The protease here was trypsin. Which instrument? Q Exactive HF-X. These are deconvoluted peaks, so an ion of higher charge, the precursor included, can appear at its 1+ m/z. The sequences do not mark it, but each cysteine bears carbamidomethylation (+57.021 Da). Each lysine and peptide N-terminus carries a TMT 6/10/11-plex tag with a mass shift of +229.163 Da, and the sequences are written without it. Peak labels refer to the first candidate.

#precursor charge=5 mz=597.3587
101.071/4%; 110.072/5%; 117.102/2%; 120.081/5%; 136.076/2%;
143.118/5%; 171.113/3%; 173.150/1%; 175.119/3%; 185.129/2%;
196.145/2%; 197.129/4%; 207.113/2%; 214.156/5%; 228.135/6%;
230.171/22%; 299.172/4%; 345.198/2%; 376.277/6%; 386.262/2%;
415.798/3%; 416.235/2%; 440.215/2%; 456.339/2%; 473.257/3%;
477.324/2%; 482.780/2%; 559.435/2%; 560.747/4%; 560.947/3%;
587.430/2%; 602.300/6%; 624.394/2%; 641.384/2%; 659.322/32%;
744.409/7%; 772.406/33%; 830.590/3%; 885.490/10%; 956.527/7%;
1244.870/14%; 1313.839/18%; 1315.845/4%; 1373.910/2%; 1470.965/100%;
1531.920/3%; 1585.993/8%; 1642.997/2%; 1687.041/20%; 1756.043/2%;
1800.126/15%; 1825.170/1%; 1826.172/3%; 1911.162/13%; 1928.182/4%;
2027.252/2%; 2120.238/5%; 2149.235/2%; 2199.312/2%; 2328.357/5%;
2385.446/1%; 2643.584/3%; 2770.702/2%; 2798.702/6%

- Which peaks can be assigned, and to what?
  376.277 is y1 +K, 830.590 is y3 +PK, 415.798 is y3^2+, 1244.870 is y5 +GK, 1373.910 is y6 +E, 1470.965 is y7 +P, 1585.993 is y8 +D, 1687.041 is y9 +T, 1800.126 is y10 +I, 1928.182 is y11 +Q, 2027.252 is y12 +V, 345.198 is b1 +D, 416.235 is b2 +A, 473.257 is b3 +G, 602.300 is b4 +E, 659.322 is b5 +G, 772.406 is b6 +L, 885.490 is b7 +L, 956.527 is b8 +A, 1911.162 is y11-17, 744.409 is a6, 143.118 is internal-GL-28, 171.113 is internal-GL, 185.129 is internal-LA, 228.135 is internal-VQ, 299.172 is internal-AVQ, 641.384 is internal-PEGK, 101.071 is Q immonium, 230.171 is cleaved tag

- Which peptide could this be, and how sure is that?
  DAGEGLLAVQITDPEGKPKK [0.99]

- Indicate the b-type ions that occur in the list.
  b1, b2, b3, b4, b5, b6, b7 and b8.

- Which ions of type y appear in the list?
  y1, y3, y5, y6, y7, y8, y9, y10, y11 and y12.